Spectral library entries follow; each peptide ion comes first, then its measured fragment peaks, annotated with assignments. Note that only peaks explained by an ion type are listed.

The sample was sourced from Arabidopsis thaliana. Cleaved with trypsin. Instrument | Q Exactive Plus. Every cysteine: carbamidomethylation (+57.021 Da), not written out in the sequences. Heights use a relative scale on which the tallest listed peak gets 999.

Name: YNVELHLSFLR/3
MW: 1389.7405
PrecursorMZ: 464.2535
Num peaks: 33
102.055 21 imm. E
110.070 173 imm. H
120.080 156 imm. F
136.075 999 imm. Y
158.091 30 y1-NH3
175.118 131 y1
186.123 116 internal NV-CO
201.121 44 internal LS
214.116 69 internal NV
223.153 35 internal LH-CO
229.117 48 internal VE
250.118 19 a2
251.149 84 internal LH
261.085 51 b2-NH3
278.114 64 b2
288.200 18 y2
343.157 41 internal NVE
362.178 21 internal ELH-H2O
380.189 30 internal ELH
386.727 85 y6^2
435.268 29 y3
443.268 41 y7^2
498.779 34 y8-H2O^2
499.274 24 y8-NH3^2
507.784 18 y8^2
522.296 181 y4
557.320 23 y9^2
605.829 30 y10-NH3^2
614.346 22 y10^2
635.382 224 y5
772.440 133 y6
885.516 59 y7
1014.549 50 y8
Match confidence: almost certain, 99%